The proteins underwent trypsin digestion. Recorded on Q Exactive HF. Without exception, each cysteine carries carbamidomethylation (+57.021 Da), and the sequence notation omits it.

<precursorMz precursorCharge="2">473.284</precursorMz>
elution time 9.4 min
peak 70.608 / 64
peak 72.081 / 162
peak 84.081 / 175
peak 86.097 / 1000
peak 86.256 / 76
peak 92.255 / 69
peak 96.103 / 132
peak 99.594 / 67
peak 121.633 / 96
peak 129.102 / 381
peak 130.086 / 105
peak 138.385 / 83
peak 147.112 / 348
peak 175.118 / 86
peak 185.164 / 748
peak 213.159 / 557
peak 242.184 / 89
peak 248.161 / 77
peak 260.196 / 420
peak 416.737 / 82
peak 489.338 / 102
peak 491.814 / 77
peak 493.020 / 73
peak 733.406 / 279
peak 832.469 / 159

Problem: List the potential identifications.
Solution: IVEDKLTK
Certainty: 98%
Other contenders: none found

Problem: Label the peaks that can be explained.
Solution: [(72.08, "imm(V)"), (84.08, "imm(K-NH3)"), (86.10, "imm(L/I)"), (129.10, "y1-H2O"), (130.09, "y1-NH3"), (147.11, "y1"), (185.16, "a2"), (213.16, "b2"), (242.18, "int. KL"), (248.16, "y2"), (416.74, "y7 2+"), (489.34, "y4"), (733.41, "y6"), (832.47, "y7")]

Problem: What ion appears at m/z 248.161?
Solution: The peak at m/z 248.161 is the ion y2, which here means the last 2 residues (TK), charge 1+.

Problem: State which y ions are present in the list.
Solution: y1, y2, y4, y6 and y7.